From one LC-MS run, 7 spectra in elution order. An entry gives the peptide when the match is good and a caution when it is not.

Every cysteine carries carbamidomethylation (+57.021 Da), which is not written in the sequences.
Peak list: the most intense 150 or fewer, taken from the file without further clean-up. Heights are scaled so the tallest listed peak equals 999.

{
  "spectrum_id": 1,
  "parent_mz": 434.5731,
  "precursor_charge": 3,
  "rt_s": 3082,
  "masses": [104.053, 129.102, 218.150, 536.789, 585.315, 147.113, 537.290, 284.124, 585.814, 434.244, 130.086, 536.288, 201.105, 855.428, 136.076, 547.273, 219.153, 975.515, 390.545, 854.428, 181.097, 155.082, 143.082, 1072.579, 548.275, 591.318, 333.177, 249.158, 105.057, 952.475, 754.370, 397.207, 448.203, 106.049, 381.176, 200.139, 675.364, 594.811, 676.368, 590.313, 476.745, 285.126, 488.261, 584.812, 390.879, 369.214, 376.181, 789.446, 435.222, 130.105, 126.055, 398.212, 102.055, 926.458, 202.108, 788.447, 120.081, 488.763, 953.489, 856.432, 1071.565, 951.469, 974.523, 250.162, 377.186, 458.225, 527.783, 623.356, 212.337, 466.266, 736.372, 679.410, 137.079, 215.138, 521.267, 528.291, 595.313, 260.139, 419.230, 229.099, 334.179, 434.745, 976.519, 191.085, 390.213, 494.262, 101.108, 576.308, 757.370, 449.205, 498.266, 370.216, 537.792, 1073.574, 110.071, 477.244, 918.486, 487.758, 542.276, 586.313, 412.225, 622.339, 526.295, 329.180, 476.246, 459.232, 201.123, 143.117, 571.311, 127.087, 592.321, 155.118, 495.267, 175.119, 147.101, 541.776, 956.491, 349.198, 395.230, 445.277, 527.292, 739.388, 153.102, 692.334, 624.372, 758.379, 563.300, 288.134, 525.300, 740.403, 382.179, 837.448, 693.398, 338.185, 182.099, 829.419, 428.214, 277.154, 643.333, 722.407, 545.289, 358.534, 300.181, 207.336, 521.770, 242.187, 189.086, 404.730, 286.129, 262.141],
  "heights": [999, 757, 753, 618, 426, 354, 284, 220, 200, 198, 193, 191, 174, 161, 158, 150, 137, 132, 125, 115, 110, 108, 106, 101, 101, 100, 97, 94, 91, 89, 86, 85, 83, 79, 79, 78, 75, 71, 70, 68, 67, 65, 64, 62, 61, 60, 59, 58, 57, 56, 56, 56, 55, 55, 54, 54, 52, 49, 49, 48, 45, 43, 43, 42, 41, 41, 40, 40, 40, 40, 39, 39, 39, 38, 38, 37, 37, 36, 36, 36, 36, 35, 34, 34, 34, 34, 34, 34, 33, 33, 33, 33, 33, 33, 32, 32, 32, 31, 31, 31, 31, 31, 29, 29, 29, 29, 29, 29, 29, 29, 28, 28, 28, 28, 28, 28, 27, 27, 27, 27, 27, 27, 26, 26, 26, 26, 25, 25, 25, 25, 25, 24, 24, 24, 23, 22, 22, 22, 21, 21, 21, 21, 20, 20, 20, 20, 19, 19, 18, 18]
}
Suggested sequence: no peptide assigned
A peptide near this m/z would explain some peaks: MPPGEIKVDDAK, 3+, precursor 433.89. Ions: y1 147.113, y2 218.150, b2 229.099, y3 333.177, y4 448.203, y5 547.273, y6 675.364, y7 788.447, y10 1071.565

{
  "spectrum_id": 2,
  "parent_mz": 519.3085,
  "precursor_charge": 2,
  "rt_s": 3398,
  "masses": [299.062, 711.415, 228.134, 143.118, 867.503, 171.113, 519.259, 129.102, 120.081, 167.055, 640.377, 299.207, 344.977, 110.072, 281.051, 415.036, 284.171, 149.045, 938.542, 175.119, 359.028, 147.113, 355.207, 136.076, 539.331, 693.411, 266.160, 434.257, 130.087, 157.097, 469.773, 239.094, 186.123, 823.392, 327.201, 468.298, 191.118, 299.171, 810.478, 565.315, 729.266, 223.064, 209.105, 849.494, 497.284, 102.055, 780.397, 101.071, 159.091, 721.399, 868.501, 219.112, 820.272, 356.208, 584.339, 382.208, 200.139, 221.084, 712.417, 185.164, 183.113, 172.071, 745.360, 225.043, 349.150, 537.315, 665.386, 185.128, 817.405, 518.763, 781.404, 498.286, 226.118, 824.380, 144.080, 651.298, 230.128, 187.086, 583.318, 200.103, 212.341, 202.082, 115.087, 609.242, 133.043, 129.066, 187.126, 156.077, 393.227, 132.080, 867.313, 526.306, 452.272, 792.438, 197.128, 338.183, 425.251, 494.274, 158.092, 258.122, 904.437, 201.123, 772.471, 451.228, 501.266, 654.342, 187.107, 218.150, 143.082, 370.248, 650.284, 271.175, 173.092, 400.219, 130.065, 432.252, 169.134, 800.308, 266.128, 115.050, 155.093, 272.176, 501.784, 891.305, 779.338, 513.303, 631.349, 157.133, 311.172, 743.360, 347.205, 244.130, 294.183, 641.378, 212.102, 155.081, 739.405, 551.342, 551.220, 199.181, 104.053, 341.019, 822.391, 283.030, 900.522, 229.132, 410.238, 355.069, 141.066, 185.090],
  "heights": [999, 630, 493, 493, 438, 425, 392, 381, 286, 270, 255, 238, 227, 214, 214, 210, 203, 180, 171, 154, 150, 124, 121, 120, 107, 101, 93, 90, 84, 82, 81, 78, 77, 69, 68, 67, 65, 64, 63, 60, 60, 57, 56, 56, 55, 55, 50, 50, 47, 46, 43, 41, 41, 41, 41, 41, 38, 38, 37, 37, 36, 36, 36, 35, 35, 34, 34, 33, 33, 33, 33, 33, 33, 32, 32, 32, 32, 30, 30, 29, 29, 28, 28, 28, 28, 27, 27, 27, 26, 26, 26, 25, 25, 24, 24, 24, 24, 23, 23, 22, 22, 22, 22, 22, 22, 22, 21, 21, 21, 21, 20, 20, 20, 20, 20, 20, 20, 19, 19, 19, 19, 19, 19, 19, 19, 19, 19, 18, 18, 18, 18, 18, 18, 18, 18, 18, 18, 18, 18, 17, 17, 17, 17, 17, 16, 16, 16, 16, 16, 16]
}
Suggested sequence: not identified

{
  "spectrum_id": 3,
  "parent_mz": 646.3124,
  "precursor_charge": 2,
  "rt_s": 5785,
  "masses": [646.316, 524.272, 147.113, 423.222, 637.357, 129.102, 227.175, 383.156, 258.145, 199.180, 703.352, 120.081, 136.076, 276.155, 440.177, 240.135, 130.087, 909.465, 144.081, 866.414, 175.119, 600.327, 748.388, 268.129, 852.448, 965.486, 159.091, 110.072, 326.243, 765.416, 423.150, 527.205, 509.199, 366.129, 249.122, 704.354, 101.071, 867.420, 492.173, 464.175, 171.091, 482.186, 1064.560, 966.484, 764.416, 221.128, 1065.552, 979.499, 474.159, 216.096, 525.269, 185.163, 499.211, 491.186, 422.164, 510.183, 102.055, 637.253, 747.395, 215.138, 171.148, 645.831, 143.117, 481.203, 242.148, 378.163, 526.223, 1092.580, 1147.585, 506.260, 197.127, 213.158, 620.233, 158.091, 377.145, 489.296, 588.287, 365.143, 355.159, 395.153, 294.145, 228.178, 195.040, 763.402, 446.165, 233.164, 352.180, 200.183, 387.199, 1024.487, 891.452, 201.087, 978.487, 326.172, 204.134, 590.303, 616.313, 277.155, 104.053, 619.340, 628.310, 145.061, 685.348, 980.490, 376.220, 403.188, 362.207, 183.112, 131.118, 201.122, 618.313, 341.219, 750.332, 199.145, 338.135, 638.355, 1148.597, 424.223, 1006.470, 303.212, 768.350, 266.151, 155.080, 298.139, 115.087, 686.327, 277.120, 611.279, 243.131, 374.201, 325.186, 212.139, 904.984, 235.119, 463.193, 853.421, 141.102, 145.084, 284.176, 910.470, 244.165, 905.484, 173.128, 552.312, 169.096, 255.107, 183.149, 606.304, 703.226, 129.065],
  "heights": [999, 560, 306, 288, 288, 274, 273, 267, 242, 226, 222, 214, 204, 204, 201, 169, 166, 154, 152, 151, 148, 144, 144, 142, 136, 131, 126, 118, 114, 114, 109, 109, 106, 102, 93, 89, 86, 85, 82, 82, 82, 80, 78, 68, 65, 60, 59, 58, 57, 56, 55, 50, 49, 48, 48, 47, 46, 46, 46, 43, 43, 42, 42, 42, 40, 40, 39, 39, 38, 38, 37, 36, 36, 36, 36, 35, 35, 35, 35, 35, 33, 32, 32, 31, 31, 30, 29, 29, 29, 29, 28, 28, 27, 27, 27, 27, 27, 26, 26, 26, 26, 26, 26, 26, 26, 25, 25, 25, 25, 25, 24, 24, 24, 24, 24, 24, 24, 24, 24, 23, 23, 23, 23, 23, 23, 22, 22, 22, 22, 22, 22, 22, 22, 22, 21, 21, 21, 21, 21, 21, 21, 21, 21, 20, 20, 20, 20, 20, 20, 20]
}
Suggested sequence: no confident match

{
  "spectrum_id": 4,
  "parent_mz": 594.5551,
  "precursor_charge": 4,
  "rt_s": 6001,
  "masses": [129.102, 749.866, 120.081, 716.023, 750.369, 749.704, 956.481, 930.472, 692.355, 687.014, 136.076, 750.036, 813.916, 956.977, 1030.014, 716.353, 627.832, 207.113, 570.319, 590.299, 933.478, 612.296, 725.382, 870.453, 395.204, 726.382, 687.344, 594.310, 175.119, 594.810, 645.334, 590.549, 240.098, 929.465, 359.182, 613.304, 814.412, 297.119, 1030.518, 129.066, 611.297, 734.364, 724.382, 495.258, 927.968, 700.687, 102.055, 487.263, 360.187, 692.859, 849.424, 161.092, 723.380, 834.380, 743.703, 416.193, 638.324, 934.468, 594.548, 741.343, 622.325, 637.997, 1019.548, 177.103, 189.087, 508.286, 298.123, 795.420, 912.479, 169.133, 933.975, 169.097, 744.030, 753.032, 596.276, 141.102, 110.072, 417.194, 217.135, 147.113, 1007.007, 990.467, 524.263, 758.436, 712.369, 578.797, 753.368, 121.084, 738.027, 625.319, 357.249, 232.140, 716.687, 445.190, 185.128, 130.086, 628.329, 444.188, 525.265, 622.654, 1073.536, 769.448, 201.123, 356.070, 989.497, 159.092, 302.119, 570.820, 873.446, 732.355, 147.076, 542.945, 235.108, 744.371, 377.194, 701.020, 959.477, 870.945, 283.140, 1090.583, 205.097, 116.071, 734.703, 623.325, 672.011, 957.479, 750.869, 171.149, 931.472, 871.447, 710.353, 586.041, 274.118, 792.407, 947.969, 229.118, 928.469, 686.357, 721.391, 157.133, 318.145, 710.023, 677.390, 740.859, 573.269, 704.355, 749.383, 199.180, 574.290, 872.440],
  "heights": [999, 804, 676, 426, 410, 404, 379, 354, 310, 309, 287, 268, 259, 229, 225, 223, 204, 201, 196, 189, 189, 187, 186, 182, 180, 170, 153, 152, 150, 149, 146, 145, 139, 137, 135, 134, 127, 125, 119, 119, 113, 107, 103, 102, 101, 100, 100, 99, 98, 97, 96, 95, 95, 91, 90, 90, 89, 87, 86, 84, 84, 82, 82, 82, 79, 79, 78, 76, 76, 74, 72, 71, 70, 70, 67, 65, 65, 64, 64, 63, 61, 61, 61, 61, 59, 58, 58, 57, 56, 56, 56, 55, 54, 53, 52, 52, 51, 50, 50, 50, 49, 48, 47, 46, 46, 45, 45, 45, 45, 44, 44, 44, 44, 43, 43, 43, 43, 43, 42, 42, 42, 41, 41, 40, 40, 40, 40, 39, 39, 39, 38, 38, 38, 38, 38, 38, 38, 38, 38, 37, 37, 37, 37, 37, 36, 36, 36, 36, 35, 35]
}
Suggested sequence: unidentified

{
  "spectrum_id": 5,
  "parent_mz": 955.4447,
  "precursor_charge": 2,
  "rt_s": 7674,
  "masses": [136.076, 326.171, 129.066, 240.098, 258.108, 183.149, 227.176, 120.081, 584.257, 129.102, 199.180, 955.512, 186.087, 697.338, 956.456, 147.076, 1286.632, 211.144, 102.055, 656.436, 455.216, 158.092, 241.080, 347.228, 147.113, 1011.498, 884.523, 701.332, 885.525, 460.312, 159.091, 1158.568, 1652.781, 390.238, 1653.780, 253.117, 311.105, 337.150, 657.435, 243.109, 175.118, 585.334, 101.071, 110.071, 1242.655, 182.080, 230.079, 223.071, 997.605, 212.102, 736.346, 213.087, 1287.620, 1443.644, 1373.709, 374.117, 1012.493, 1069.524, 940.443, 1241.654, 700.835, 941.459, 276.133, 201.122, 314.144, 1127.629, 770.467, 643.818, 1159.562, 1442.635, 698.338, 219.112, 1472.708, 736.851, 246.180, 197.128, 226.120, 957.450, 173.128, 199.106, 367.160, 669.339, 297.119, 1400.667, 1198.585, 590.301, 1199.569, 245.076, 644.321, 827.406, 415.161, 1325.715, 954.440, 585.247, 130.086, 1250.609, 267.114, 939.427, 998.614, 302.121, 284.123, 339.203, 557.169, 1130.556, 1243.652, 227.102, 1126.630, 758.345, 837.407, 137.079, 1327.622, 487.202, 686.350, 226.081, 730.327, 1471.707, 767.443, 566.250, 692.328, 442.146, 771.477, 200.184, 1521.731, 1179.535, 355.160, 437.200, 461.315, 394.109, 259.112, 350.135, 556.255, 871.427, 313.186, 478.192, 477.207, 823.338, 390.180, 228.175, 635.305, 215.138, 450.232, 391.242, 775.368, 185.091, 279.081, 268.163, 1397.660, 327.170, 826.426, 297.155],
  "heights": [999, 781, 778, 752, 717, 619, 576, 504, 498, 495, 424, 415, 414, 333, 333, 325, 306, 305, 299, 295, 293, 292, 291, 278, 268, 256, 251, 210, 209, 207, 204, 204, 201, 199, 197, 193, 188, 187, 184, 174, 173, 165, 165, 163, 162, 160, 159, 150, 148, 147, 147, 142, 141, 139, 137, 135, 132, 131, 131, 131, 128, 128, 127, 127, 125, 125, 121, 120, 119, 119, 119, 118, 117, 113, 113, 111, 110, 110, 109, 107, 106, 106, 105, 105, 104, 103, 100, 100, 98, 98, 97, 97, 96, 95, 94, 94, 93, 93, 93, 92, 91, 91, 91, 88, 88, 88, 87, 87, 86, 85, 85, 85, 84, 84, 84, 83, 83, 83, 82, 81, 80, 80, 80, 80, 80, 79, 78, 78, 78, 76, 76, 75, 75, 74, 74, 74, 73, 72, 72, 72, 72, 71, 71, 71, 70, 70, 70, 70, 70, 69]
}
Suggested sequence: none found
A peptide near this m/z would explain some peaks: ILYM(ox)MDEINNPVLTVK, 2+, precursor 955.00. Ions: y1 147.113, b2 227.176, y2 246.180, y3 347.228, b3 390.238, y4 460.312, y6 656.436, y8 884.523, y9 997.605

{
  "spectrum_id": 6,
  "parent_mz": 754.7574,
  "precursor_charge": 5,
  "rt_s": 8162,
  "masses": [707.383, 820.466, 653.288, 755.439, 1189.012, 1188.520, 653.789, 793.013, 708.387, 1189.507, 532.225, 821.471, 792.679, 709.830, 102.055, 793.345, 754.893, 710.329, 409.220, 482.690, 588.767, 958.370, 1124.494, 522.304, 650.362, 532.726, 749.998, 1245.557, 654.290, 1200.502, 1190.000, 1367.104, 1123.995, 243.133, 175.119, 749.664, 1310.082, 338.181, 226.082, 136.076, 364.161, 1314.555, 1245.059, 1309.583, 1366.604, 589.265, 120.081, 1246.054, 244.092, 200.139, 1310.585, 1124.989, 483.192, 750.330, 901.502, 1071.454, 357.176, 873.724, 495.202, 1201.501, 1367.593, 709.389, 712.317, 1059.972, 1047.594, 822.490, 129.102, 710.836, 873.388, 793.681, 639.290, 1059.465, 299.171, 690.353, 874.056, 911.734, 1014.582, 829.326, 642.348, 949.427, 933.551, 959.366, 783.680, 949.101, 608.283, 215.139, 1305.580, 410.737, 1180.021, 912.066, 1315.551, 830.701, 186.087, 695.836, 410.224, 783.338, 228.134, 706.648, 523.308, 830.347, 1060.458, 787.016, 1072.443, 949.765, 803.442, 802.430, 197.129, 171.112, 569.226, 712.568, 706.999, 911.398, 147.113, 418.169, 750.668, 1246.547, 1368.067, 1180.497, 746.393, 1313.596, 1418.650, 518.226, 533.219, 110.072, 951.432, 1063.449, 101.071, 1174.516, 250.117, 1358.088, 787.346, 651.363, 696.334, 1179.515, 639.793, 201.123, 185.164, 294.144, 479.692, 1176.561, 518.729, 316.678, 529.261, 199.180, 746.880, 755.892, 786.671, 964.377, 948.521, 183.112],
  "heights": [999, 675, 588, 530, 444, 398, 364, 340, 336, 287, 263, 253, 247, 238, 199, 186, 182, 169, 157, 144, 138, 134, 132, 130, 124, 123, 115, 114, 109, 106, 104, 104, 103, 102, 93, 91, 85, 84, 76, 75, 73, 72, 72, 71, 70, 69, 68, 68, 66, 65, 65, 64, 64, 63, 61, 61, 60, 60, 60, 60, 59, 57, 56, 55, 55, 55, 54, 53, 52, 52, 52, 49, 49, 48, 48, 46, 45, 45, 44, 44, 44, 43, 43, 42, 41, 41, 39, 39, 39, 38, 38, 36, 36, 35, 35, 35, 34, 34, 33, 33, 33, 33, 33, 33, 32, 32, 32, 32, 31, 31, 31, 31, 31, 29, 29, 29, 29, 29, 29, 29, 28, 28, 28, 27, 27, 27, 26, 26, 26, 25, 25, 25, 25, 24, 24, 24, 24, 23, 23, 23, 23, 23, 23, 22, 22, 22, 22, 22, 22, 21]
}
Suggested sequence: unknown

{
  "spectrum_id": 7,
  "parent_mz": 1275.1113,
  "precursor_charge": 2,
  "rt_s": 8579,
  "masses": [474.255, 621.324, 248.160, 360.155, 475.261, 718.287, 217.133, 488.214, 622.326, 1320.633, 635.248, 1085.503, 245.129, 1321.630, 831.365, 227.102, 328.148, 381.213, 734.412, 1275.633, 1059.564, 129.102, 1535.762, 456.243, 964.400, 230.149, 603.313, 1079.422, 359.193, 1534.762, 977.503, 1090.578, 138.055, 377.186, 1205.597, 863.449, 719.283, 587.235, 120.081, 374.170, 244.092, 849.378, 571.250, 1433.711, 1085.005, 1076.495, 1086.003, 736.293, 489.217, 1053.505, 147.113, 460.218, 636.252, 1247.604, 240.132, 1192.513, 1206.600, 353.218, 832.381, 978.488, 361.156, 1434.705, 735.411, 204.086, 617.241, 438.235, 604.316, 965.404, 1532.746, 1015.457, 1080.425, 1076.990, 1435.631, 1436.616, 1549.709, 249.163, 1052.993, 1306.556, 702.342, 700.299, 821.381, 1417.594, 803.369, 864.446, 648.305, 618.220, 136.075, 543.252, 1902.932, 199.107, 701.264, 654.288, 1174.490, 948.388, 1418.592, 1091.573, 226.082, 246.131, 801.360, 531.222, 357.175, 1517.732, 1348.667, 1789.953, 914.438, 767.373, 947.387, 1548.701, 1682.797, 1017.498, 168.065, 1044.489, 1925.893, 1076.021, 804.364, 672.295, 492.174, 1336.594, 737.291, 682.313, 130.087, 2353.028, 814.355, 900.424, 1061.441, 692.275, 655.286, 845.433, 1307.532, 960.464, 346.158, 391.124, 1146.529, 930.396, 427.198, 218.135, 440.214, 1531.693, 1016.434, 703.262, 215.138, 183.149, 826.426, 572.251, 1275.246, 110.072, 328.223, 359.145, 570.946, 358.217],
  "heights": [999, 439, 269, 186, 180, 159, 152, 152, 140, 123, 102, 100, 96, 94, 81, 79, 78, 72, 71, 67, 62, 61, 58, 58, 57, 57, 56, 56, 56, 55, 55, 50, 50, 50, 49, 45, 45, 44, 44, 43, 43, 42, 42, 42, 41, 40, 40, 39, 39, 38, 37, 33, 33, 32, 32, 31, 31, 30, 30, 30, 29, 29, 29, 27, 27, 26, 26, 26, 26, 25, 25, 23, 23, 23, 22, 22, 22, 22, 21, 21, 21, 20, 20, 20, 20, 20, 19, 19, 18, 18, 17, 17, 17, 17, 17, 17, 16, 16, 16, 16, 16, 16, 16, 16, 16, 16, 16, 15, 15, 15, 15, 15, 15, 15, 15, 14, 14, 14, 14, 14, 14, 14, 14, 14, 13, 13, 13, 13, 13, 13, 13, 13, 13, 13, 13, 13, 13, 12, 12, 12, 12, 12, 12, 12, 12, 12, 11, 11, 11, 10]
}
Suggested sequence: no reliable match

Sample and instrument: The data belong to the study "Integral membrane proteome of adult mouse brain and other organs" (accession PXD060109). In terms of species, the sample is from Mus musculus. The sample: genotype: wild type; material: heart; extract: integral membrane fraction (carbonate-extracted); time: adult. The protease used was trypsin.